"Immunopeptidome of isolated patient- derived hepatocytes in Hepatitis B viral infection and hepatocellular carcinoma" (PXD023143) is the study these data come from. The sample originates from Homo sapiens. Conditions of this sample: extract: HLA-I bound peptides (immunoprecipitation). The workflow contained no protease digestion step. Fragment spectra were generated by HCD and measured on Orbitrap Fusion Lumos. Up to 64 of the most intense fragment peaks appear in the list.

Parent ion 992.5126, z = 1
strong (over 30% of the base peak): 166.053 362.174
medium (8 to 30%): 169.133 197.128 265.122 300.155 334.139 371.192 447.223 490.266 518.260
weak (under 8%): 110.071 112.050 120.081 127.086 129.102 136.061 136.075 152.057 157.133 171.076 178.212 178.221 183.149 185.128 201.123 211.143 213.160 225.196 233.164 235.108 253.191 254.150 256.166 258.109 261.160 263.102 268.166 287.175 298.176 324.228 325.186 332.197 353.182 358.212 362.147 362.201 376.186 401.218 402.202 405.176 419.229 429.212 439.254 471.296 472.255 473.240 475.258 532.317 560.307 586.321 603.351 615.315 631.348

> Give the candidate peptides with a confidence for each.
ALADFLPVM(ox)
Estimated confidence: secure, 99%

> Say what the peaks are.
120.081 is imm F; 157.133 is a(2); 166.053 is y(1); 169.133 is int. PV-28; 183.149 is int. LP-28; 185.128 is b(2); 197.128 is int. PV; 201.123 is y(2)-64; 211.143 is int. LP; 233.164 is int. FL-28; 235.108 is int. DF-28; 256.166 is b(3); 261.160 is int. FL; 263.102 is int. DF; 265.122 is y(2); 298.176 is y(3)-64; 300.155 is int. LAD; 334.139 is int. ADF; 353.182 is b(4)-18; 358.212 is int. FLP; 362.174 is y(3); 371.192 is b(4); 376.186 is int. DFL; 447.223 is int. LADF; 473.240 is int. DFLP; 475.258 is y(4); 490.266 is a(5); 518.260 is b(5); 603.351 is a(6); 631.348 is b(6)

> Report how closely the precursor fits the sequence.
Calculated m/z 992.5121 implies an error of +0.5 ppm.

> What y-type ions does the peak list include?
y1, y2, y3 and y4.

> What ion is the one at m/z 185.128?
m/z 185.128, ion b(2), the first 2 residues (AL), charge 1+.

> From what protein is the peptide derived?
Mediator of RNA polymerase II transcription subunit 23 (MED23, Q9ULK4), residues 388 to 396.